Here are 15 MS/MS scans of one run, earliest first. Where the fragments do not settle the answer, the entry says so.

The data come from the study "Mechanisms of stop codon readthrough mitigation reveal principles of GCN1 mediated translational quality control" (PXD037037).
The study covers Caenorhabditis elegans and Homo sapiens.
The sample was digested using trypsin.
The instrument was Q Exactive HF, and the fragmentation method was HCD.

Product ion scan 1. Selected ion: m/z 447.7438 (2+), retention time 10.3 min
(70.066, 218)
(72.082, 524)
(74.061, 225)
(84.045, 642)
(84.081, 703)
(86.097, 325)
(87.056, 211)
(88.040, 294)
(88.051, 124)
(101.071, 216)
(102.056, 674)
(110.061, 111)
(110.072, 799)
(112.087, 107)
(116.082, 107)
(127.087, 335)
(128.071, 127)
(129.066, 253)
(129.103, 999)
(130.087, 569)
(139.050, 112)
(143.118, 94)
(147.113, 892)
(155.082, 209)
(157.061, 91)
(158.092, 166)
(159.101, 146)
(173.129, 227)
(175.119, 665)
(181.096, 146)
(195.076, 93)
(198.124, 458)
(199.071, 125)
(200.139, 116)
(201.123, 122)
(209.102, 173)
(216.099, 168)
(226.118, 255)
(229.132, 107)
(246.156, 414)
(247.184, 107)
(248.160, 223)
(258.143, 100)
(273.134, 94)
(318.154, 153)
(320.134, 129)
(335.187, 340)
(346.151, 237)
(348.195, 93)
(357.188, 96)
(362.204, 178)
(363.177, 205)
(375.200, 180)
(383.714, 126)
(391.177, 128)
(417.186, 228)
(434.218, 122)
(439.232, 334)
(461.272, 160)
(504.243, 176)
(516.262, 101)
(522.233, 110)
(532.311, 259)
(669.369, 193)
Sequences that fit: {"[+26.0157]-QAHAVNTK": 0.70}
Peaks accounted for:
147.11: y1+
248.16: y2+
362.20: y3+
461.27: y4+
532.31: y5+
669.37: y6+
335.19: y6++
155.08: b1+
226.12: b2+
363.18: b3+
434.22: b4+
129.10: y1-H2O+
130.09: y1-NH3+
346.15: b3-NH3+
417.19: b4-NH3+
516.26: b5-NH3+
258.14: b5-H2O++
127.09: a1+
198.12: a2+
439.23: prec-NH3++
209.10: int. AH
216.10: int. NT
72.08: imm. V
74.06: imm. T
84.05: imm. Q-NH3
84.08: imm. K-NH3
87.06: imm. N
101.07: imm. Q
110.07: imm. H

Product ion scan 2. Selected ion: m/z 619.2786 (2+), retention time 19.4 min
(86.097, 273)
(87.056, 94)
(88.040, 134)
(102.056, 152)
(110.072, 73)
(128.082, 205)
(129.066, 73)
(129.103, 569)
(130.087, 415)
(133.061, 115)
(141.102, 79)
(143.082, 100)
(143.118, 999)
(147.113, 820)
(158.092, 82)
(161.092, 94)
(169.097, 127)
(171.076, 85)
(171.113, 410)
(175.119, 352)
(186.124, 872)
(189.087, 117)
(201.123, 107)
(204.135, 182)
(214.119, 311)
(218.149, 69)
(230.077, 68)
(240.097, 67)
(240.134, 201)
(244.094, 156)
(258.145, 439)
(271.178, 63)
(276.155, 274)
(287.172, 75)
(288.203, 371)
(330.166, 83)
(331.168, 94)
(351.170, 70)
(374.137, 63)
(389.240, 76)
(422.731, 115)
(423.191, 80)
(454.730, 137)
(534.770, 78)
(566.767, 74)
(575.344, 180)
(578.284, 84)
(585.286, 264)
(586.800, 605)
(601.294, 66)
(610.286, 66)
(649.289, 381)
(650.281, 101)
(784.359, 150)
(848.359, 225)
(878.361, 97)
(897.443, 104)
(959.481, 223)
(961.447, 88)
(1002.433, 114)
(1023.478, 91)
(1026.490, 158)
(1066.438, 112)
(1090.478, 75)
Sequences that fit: {"AVSTNDPEM[+15.9949]EK isolated at M+1": 0.98}
Peaks accounted for:
147.11: y1+
276.16: y2+
423.19: y3+
649.29: y5+
878.36: y7+
1066.44: y9+
171.11: b2+
258.15: b3+
129.10: y1-H2O+
130.09: y1-NH3+
585.29: y5-CH4SO+
1002.43: y9-CH4SO+
240.13: b3-H2O+
143.12: a2+
374.14: int. PEM[+15.9949]
87.06: imm. N
88.04: imm. D
102.06: imm. E

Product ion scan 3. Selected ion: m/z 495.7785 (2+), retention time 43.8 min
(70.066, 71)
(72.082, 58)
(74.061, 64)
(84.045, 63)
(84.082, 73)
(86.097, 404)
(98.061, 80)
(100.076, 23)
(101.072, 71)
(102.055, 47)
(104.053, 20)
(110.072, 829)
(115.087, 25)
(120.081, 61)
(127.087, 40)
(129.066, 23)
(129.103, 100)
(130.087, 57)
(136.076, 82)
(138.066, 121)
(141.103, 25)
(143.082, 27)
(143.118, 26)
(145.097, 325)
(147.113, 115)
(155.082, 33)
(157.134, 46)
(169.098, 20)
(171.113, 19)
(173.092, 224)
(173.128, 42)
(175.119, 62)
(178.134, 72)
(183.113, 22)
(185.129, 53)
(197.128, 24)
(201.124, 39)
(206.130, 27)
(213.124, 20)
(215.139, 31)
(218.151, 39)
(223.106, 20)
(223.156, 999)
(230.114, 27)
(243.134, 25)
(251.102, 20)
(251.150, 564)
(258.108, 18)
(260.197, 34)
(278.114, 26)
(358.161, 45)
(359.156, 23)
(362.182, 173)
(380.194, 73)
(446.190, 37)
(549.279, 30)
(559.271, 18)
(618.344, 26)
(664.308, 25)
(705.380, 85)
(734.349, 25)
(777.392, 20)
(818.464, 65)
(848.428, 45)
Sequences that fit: {"TAITTGLQ[+0.9840]GK": 0.30}
Peaks accounted for:
147.11: y1+
705.38: y7+
818.46: y8+
173.09: b2+
129.10: y1-H2O+
130.09: y1-NH3+
155.08: b2-H2O+
74.06: a1+
145.10: a2+
84.08: imm. K-NH3
86.10: imm. L/I

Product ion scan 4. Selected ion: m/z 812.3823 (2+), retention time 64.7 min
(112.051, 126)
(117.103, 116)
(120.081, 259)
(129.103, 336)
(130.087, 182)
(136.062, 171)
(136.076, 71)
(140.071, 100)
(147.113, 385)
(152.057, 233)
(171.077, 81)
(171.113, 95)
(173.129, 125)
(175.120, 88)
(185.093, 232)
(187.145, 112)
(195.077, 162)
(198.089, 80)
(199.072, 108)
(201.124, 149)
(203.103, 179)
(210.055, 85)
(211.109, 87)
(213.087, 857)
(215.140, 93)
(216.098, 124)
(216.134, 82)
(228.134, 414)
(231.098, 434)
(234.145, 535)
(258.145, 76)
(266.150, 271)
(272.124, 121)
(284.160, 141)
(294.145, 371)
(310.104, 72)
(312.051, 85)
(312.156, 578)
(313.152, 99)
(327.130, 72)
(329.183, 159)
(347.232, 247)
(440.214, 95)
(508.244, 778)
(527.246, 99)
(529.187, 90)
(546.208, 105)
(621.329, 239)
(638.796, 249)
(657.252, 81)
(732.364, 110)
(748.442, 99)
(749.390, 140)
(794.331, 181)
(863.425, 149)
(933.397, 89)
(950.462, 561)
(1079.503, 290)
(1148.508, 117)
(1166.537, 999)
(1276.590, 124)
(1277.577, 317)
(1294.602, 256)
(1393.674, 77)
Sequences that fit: unknown

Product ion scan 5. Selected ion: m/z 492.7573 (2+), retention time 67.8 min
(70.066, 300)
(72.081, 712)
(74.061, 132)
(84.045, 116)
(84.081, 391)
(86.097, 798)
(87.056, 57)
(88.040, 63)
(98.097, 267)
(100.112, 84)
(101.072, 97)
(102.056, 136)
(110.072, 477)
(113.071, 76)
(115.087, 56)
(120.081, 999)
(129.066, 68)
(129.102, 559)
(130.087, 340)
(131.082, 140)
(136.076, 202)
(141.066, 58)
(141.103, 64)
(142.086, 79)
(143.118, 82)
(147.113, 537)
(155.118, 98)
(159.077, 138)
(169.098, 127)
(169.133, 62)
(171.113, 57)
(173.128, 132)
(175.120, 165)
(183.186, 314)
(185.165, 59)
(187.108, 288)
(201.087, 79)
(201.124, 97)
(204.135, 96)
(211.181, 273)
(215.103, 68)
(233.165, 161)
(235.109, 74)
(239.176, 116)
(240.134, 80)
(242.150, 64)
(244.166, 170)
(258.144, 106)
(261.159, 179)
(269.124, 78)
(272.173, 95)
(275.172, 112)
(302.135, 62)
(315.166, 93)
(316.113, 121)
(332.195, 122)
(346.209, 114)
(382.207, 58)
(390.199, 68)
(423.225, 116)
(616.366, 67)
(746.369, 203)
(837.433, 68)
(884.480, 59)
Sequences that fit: {"FDK[+58.0055]IFEK": 0.35}
Peaks accounted for:
147.11: y1+
423.23: y3+
837.43: y6+
129.10: y1-H2O+
130.09: y1-NH3+
258.14: y2-H2O+
235.11: a2+
390.20: int. IFE
84.05: imm. E-H2O
84.08: imm. K-NH3
86.10: imm. L/I
88.04: imm. D
102.06: imm. E
120.08: imm. F

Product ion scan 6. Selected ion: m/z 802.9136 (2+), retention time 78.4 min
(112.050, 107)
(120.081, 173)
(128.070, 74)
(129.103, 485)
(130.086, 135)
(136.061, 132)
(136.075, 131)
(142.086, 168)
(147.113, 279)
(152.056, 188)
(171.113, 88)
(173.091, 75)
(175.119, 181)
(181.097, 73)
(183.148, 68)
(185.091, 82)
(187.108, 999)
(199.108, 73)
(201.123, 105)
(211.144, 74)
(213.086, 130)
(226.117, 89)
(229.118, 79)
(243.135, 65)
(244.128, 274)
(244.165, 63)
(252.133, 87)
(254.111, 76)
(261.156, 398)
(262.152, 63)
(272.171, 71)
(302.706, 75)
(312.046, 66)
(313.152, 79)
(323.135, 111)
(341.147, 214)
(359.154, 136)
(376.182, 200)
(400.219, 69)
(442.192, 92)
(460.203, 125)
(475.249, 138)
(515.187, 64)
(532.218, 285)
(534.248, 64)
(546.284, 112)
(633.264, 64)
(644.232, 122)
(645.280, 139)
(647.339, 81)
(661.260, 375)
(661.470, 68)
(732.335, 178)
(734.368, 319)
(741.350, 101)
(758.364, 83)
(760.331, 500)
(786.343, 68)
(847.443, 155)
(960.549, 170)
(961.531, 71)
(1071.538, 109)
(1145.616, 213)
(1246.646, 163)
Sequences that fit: {"DGK[+58.0055]TGQLLSTAVDNK": 0.70}
Peaks accounted for:
147.11: y1+
261.16: y2+
376.18: y3+
475.25: y4+
546.28: y5+
647.34: y6+
734.37: y7+
847.44: y8+
960.55: y9+
1145.62: y11+
1246.65: y12+
359.15: b3+
460.20: b4+
645.28: b6+
758.36: b7+
129.10: y1-H2O+
130.09: y1-NH3+
244.13: y2-NH3+
341.15: b3-H2O+
442.19: b4-H2O+
741.35: b7-NH3+
400.22: int. TGQL

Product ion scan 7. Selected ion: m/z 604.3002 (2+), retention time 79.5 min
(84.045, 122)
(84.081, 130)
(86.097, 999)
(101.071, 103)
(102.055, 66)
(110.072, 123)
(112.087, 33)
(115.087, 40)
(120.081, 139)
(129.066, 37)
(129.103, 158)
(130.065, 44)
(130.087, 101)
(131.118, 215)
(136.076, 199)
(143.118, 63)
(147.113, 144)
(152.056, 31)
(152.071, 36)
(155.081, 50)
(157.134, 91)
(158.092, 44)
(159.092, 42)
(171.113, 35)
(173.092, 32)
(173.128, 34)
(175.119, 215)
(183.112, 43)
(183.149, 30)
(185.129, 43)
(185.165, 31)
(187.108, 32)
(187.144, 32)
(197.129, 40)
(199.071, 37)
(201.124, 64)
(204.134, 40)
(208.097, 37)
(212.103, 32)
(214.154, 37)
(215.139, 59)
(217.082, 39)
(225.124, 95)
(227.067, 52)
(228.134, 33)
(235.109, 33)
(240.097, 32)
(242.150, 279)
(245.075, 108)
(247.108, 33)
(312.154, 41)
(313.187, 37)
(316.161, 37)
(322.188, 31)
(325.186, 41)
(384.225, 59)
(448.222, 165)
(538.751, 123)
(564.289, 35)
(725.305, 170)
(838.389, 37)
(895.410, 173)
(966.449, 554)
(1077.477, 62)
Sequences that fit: {"IQAGIC[+57.0215]N[+0.9840]QFR": 0.60, "IQAGIC[+57.0215]NQ[+0.9840]FR": 0.40}
Peaks accounted for (best match):
175.12: y1+
322.19: y2+
725.31: y5+
838.39: y6+
895.41: y7+
966.45: y8+
242.15: b2+
313.19: b3+
158.09: y1-NH3+
1077.48: y9-NH3+
225.12: b2-NH3+
214.15: a2+
129.07: int. AG
143.12: int. GI-CO
171.11: int. GI
84.05: imm. Q-NH3
86.10: imm. L/I
101.07: imm. Q
112.09: imm. R-NH3
120.08: imm. F

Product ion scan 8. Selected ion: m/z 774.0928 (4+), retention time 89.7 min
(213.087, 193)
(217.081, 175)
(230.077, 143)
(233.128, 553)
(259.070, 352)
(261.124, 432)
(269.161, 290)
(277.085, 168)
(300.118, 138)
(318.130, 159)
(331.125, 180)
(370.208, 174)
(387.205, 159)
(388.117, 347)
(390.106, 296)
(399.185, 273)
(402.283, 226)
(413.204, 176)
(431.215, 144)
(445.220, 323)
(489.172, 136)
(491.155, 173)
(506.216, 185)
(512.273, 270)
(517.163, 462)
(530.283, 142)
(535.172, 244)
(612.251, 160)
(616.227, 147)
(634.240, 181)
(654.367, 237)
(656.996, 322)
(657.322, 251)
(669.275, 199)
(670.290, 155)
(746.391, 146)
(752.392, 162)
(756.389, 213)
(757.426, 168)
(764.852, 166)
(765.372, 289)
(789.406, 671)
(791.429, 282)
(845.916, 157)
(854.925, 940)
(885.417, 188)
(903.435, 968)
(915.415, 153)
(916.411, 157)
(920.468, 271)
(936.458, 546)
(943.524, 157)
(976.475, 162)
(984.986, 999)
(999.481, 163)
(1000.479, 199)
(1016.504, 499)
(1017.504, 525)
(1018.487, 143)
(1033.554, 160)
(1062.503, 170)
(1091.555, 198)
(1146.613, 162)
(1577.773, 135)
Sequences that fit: {"EM[+15.9949]EEVC[+57.0215]GGDTPYMSTNELLEHHDRVK isolated at M+1": 0.90}
Peaks accounted for:
402.28: y3+
654.37: y5+
791.43: y6+
920.47: y7+
1033.55: y8+
789.41: y13++
854.93: y14++
936.46: y15++
984.99: y16++
657.00: y16+++
277.09: b2+
535.17: b4+
634.24: b5+
903.44: y7-NH3+
845.92: y14-H2O++
976.48: y16-NH3++
213.09: b2-CH4SO+
388.12: b3-H2O+
517.16: b4-H2O+
616.23: b5-H2O+
217.08: int. DT
230.08: int. GGD
233.13: int. PY-CO
261.12: int. PY
331.13: int. GGDT
390.11: int. C[+57.0215]GGD

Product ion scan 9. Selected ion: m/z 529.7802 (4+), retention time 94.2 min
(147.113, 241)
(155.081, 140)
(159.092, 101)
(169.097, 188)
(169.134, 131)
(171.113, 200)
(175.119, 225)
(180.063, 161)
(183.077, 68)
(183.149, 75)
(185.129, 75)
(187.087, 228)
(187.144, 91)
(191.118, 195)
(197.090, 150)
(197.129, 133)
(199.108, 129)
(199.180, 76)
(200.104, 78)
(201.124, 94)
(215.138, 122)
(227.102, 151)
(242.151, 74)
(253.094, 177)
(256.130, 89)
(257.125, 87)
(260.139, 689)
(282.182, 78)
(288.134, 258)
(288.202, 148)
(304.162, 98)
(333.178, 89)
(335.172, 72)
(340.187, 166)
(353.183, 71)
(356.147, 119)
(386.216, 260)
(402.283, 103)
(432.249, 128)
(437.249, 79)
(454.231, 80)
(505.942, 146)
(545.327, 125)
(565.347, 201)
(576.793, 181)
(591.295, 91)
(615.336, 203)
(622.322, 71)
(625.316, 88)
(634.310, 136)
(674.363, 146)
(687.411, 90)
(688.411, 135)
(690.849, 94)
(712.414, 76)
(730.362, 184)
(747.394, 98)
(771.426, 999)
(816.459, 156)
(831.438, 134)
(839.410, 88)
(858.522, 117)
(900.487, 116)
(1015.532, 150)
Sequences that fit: {"TPGPTPAIIDHDSTFYVRK isolated at M+1": 0.99}
Peaks accounted for:
147.11: y1+
402.28: y3+
565.35: y4+
712.41: y5+
900.49: y7+
1015.53: y8+
576.79: y9++
634.31: y10++
690.85: y11++
747.39: y12++
831.44: y14++
199.11: b2+
256.13: b3+
353.18: b4+
454.23: b5+
622.32: b7+
335.17: b4-H2O+
171.11: a2+
282.18: int. PAI

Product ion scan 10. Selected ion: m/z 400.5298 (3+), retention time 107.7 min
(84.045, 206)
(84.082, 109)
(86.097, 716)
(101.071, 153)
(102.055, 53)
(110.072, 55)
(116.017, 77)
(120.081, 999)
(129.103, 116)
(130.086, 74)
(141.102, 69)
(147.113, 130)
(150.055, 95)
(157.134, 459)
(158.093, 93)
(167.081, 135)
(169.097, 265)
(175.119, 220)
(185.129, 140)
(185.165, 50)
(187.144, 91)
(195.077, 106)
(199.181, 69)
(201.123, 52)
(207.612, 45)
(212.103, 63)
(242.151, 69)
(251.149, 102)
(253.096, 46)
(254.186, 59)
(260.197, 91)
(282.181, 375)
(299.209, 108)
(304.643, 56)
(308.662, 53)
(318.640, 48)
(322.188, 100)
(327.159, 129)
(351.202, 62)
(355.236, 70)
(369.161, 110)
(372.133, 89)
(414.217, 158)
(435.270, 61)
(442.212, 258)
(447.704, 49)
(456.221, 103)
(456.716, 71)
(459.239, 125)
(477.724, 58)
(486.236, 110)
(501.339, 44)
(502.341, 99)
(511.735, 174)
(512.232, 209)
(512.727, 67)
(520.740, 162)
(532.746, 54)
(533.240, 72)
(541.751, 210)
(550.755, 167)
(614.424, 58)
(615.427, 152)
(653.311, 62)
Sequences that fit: {"VEQLQEIFR with a calcium ion in place of two protons (+37.947 Da) (unlocalised)": 0.45}
Peaks accounted for:
175.12: y1+
322.19: y2+
435.27: y3+
486.24: y7++
550.76: y8++
158.09: y1-NH3+
477.72: y7-NH3++
541.75: y8-H2O++
201.12: a2+
84.05: imm. E-H2O
86.10: imm. L/I
101.07: imm. Q
102.06: imm. E
120.08: imm. F

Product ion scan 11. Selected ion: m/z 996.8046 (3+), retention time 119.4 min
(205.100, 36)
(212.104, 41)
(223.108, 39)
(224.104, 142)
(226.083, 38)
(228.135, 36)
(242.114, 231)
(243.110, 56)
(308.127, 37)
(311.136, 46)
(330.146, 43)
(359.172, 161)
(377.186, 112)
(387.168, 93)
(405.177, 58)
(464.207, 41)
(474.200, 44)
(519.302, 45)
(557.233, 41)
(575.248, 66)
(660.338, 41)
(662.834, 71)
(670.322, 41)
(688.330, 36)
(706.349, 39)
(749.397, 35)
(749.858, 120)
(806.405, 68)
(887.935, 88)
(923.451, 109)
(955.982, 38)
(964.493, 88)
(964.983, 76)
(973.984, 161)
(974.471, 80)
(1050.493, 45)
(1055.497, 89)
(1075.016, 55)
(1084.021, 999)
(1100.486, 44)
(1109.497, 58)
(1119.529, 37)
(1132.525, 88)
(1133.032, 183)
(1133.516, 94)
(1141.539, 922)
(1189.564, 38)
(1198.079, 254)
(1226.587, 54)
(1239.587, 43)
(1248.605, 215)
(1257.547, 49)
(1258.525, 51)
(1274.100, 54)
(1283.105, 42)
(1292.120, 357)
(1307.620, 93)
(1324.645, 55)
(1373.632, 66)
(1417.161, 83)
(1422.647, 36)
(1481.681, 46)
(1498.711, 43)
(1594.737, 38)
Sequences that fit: {"GPSYSTIN[+0.9840]GYTAYISSPSYVETESTRR isolated at M+1": 0.90}
Peaks accounted for:
519.30: y4+
749.40: y6+
1324.65: y11+
662.83: y11++
1498.71: y13+
749.86: y13++
806.41: y14++
887.94: y15++
923.45: y16++
973.98: y17++
1055.50: y18++
1084.02: y19++
1141.54: y20++
1198.08: y21++
1248.61: y22++
1292.12: y23++
1373.63: y24++
1417.16: y25++
242.11: b3+
405.18: b4+
706.35: b7+
1307.62: y11-NH3+
1481.68: y13-NH3+
964.98: y17-H2O++
1075.02: y19-H2O++
1132.53: y20-H2O++
1133.03: y20-NH3++
1189.56: y21-NH3++
1239.59: y22-H2O++
1283.11: y23-H2O++
224.10: b3-H2O+
387.17: b4-H2O+
474.20: b5-H2O+
575.25: b6-H2O+
688.33: b7-H2O+

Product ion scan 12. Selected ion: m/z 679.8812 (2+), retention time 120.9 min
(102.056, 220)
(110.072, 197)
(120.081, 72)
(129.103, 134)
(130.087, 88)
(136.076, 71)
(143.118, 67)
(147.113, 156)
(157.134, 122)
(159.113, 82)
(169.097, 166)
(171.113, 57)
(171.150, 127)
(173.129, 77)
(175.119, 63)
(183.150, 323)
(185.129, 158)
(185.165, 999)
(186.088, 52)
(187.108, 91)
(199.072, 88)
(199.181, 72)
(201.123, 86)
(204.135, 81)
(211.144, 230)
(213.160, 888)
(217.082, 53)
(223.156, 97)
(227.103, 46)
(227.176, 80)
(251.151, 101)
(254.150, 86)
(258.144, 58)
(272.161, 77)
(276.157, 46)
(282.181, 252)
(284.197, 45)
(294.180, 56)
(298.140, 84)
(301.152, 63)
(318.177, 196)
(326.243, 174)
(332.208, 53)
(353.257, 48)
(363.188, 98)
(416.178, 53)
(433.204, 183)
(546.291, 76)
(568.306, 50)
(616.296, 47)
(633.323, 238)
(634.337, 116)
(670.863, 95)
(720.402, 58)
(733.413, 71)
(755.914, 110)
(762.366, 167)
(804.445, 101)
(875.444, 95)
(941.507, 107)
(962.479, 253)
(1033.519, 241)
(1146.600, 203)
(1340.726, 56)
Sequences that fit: {"VILASLESLDNGK": 0.99}
Peaks accounted for:
147.11: y1+
204.14: y2+
318.18: y3+
433.20: y4+
546.29: y5+
633.32: y6+
762.37: y7+
875.44: y8+
962.48: y9+
1033.52: y10+
1146.60: y11+
213.16: b2+
326.24: b3+
129.10: y1-H2O+
130.09: y1-NH3+
187.11: y2-NH3+
301.15: y3-NH3+
416.18: y4-NH3+
616.30: y6-NH3+
185.17: a2+
157.13: int. LA-CO
173.13: int. SL-CO
185.13: int. LA
199.07: int. ES-H2O
199.18: int. IL-CO
201.12: int. SL
217.08: int. ES
227.18: int. IL
254.15: int. LAS-H2O
272.16: int. LAS
102.06: imm. E

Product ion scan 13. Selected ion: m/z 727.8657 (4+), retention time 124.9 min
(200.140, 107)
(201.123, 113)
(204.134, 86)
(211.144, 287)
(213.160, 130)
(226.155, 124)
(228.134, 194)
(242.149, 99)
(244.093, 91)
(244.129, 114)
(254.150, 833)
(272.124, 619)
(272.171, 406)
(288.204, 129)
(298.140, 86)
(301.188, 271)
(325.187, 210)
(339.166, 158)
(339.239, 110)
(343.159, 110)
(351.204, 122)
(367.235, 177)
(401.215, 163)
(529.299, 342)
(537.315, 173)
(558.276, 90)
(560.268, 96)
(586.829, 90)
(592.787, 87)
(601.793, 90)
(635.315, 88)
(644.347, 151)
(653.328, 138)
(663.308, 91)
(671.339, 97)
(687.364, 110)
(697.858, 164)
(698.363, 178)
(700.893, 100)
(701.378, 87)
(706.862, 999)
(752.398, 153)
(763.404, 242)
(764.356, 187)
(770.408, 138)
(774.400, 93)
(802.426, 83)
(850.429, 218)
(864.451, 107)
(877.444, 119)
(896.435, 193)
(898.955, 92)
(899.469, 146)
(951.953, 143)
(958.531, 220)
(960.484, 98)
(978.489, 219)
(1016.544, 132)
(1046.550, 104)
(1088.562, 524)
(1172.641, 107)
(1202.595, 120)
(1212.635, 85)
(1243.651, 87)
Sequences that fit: {"QVQVDTVFAQDEM[+15.9949]IDTIGVTRGHGFK isolated at M+1": 0.99}
Peaks accounted for:
351.20: y3+
701.38: y6+
802.43: y7+
958.53: y9+
1172.64: y11+
586.83: y11++
644.35: y12++
700.89: y13++
774.40: y14++
896.44: y16++
960.48: y17++
228.13: b2+
671.34: b6+
770.41: b7+
951.95: y17-NH3++
339.17: b3-NH3+
653.33: b6-H2O+
752.40: b7-H2O+
899.47: b8-H2O+
200.14: a2+
343.16: int. QVD

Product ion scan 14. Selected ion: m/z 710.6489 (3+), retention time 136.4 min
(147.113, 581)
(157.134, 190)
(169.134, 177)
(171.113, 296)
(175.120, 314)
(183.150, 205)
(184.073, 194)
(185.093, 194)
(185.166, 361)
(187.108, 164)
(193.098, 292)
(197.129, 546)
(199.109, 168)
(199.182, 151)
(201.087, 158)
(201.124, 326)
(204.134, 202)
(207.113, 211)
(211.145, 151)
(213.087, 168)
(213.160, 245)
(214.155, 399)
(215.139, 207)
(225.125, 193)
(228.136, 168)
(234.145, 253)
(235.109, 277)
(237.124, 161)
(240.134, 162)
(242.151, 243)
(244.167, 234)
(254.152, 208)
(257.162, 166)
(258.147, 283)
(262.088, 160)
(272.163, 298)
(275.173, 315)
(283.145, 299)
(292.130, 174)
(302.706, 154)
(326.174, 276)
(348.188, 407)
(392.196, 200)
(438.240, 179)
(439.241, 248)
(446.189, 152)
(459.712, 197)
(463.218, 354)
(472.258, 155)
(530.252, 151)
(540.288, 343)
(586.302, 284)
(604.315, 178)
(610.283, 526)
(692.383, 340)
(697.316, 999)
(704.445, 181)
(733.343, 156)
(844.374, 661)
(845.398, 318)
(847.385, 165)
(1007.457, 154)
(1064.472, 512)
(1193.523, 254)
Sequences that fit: {"QLTFGGM[+15.9949]NAEGYFSFDNSK isolated at M+1": 0.98}
Peaks accounted for:
147.11: y1+
234.15: y2+
348.19: y3+
463.22: y4+
610.28: y5+
697.32: y6+
844.37: y7+
1007.46: y8+
1064.47: y9+
1193.52: y10+
242.15: b2+
604.32: b6+
446.19: y4-NH3+
225.13: b2-NH3+
326.17: b3-NH3+
472.26: b4-H2O+
530.25: b5-NH3+
586.30: b6-H2O+
733.34: b7-H2O+
847.39: b8-H2O+
214.16: a2+
197.13: int. LT-H2O
201.09: int. AE
207.11: int. FS-CO
215.14: int. LT
235.11: int. FS
262.09: int. M[+15.9949]N

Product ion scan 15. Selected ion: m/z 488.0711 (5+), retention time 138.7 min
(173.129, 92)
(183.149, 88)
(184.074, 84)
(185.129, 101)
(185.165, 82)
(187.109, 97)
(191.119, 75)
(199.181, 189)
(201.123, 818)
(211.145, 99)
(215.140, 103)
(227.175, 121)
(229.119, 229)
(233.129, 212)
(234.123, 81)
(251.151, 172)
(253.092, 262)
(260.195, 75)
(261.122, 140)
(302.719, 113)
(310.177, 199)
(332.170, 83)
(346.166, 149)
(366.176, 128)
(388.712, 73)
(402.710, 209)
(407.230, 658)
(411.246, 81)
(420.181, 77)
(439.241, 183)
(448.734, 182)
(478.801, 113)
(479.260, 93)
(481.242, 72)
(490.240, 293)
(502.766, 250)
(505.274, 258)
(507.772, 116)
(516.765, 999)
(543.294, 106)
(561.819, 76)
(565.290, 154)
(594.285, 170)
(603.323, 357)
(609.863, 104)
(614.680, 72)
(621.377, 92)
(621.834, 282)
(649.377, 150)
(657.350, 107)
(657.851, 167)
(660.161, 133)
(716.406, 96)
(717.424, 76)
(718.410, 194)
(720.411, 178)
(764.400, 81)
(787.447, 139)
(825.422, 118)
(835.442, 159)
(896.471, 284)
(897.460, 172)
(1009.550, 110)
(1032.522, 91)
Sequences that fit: {"DIIHDPGRGAPLAIIAFRDPYK isolated at M+1": 0.99}
Peaks accounted for:
310.18: y2+
407.23: y3+
825.42: y6+
896.47: y7+
448.73: y7++
1009.55: y8+
505.27: y8++
561.82: y9++
614.68: y17+++
229.12: b2+
479.26: b4+
594.29: b5+
481.24: b9++
1032.52: b10+
516.77: b10++
565.29: b11++
621.83: b12++
657.35: b13++
201.12: a2+
183.15: int. PL-CO
185.13: int. LA
199.18: int. II-CO
211.15: int. PL
227.18: int. II
233.13: int. PY-CO
251.15: int. IH
253.09: int. HD
261.12: int. PY
366.18: int. IHD
439.24: int. PGRGA
490.24: int. AFRD
657.85: b13++ M+1